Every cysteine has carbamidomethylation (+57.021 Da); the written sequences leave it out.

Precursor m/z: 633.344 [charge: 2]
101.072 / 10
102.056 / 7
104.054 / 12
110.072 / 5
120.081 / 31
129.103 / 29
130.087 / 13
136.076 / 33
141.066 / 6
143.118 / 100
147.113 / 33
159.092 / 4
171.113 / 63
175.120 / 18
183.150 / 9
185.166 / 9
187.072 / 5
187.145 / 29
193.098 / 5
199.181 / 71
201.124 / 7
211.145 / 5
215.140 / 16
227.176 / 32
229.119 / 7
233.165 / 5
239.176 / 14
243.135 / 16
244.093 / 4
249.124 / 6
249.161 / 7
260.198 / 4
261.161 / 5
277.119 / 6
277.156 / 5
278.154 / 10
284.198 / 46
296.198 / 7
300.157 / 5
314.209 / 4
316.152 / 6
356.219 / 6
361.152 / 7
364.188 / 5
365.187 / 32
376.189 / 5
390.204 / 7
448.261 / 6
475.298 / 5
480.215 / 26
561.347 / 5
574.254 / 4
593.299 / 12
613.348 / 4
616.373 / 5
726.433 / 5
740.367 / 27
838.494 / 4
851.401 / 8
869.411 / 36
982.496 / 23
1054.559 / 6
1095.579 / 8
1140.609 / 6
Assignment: GILLEFLDSMK, almost certain
Mods: none
Monoisotopic mass: 1264.6737 Da
Share of listed intensity explained: 74%
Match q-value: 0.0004
From protein: T-complex protein 1 subunit zeta (PF3D7_0608700, C6KST5)
Position in protein: 128-138
Measured neutral mass: 1264.673 Da
Residues whose order the peaks leave open: G1-I2
Fragment assignments:
101.072 / 10 <unknown>
102.056 / 7 <E immonium>
104.054 / 12 <M immonium>
110.072 / 5 <unknown>
120.081 / 31 <F immonium>
129.103 / 29 <y1-18>
130.087 / 13 <y1-17>
136.076 / 33 <unknown>
141.066 / 6 <unknown>
143.118 / 100 <a2>
147.113 / 33 <y1>
159.092 / 4 <unknown>
171.113 / 63 <b2>
175.120 / 18 <unknown>
183.150 / 9 <unknown>
185.166 / 9 <unknown>
187.072 / 5 <unknown>
187.145 / 29 <unknown>
193.098 / 5 <unknown>
199.181 / 71 <IL-28 internal>
201.124 / 7 <LD-28 internal>
211.145 / 5 <unknown>
215.140 / 16 <LE-28 internal>
227.176 / 32 <IL internal>
229.119 / 7 <LD internal>
233.165 / 5 <FL-28 internal>
239.176 / 14 <unknown>
243.135 / 16 <LE internal>
244.093 / 4 <unknown>
249.124 / 6 <EF-28 internal>
249.161 / 7 <unknown>
260.198 / 4 <unknown>
261.161 / 5 <FL internal>
277.119 / 6 <EF internal>
277.156 / 5 <unknown>
278.154 / 10 <y2>
284.198 / 46 <b3>
296.198 / 7 <unknown>
300.157 / 5 <unknown>
314.209 / 4 <unknown>
316.152 / 6 <LDS internal>
356.219 / 6 <LLE internal>
361.152 / 7 <unknown>
364.188 / 5 <unknown>
365.187 / 32 <y3>
376.189 / 5 <FLD internal>
390.204 / 7 <LEF internal>
448.261 / 6 <unknown>
475.298 / 5 <unknown>
480.215 / 26 <y4>
561.347 / 5 <unknown>
574.254 / 4 <unknown>
593.299 / 12 <y5>
613.348 / 4 <unknown>
616.373 / 5 <unknown>
726.433 / 5 <unknown>
740.367 / 27 <y6>
838.494 / 4 <unknown>
851.401 / 8 <y7-18>
869.411 / 36 <y7>
982.496 / 23 <y8>
1054.559 / 6 <unknown>
1095.579 / 8 <y9>
1140.609 / 6 <unknown>

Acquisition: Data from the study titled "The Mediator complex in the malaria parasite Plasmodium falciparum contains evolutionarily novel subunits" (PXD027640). The analysed material came from Plasmodium falciparum 3D7. Co-immunoprecipitation of HA-tagged PfMed31 from P. falciparum 3D7 parasites; bound proteins analysed by LC-MS/MS on a Q Exactive. Sample conditions: strain: 3D7; genotype: PfMed31 HA-tagged; treatment: bait: PfMed31-HA. The protease used was trypsin. Spectra from Q Exactive.